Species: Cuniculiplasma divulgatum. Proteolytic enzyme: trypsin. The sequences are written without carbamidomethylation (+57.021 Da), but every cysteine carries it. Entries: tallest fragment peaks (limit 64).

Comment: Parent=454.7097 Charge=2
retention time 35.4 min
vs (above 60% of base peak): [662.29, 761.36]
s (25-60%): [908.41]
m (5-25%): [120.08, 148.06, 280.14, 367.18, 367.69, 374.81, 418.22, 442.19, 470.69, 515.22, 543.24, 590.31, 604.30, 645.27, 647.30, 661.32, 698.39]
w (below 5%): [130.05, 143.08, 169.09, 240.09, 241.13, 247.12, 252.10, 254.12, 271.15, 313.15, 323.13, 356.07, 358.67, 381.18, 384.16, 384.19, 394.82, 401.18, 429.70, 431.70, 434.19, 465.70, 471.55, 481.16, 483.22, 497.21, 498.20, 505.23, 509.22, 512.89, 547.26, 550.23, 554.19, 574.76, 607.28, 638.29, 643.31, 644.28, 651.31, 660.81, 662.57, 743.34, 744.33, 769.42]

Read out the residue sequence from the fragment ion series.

The precursor at m/z 454.7097, charge 2+, has a neutral mass of 907.405 Da.

y series | from C-terminus | start H2O + H+ (19.018):
y1 148.06: +129.04 = E
y2 247.12: +99.06 = V
y(n) 647.30: +400.18 = a stretch that the mass alone does not identify
MH+ - last y ion: 261.11 = maybe F + N; order not shown

b ladder as read from the N-terminus, with a proton (1.007) as the base:
b(n) 418.22: +417.21 = a stretch that the mass alone does not identify
b(n) 547.26: +129.04 = E
b(n) 662.29: +115.03 = D
b(n) 761.36: +99.07 = V
What is left from the last b ion to MH+ less water: 129.04 = E

Between the cleavages of b 418.22 and y 647.30, by the precursor mass: 156.10 = R

Sequence with mass gaps: [gap 261.11]REDVE.

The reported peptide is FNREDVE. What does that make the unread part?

FN accounts for the 261.11 gap (calc. 261.111).
Peptide mass: 907.404 Da (calculated).

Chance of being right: 95%
Identified fragments: 130.05 [y1-18], 148.06 [y1], 247.12 [y2], 323.13 [b5-17(2+)], 381.18 [b6(2+)], 418.22 [b3], 515.22 [internal NRED], 547.26 [b4], 644.28 [b5-18], 645.27 [b5-17], 647.30 [y5], 662.29 [b5], 743.34 [b6-18], 744.33 [b6-17], 761.36 [b6], 908.41 [precursor]